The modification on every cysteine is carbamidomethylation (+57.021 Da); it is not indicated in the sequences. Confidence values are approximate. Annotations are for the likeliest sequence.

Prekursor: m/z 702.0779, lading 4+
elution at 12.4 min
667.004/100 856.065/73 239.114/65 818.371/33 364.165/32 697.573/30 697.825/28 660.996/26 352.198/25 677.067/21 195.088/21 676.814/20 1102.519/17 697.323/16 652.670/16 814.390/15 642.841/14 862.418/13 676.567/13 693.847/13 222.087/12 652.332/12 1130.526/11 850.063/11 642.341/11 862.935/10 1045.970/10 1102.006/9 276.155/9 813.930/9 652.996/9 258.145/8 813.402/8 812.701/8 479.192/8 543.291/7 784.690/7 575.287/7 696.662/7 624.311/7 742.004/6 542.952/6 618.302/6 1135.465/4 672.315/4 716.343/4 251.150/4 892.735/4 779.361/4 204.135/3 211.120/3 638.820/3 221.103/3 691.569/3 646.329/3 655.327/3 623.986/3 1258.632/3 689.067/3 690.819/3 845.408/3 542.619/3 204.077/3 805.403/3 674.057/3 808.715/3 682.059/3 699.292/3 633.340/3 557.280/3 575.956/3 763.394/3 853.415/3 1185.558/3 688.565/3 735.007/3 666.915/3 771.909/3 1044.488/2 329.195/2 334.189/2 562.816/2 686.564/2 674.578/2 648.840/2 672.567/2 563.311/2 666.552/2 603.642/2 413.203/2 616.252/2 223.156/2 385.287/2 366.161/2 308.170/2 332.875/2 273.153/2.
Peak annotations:
* 204.14 = y(2)
* 364.17 = y(3)
* 479.19 = y(4)
* 616.25 = y(5)
* 1135.47 = y(9)
* 742.00 = y(18)^3
* 784.69 = y(19)^3
* 818.37 = y(20)^3
* 856.07 = y(21)^3
* 676.57 = y(22)^4
* 239.11 = b(2)
* 352.20 = b(3)
* 557.28 = b(14)^3
* 221.10 = b(2)-H2O
* 334.19 = b(3)-H2O
* 655.33 = b(11)-H2O^2
* 211.12 = a(2)
* 697.32 = precursor-H2O^4
* 697.57 = precursor-NH3^4
* 676.81 = y(22)^4 iso1
* 677.07 = y(22)^4 iso2
* 697.83 = precursor-NH3^4 iso1
Proposed peptide: THLTQHQRTHSGERPYVCHDCGK at M+1, probability 90%
Molecular formula: C115H178N42O37S2
Matched intensity: 43%
Bond coverage: 10 of 22
Protein match: Zinc finger protein 12 (ZNF12, P17014)
Species: Homo sapiens

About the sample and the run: Organism(s): Homo sapiens. Conditions of this sample: strain: U2OS; treatment: untreated; time: 0 h; extract: His10-SUMO-2 conjugate purification (denaturing). Digestion protease: trypsin. Fragmented using HCD.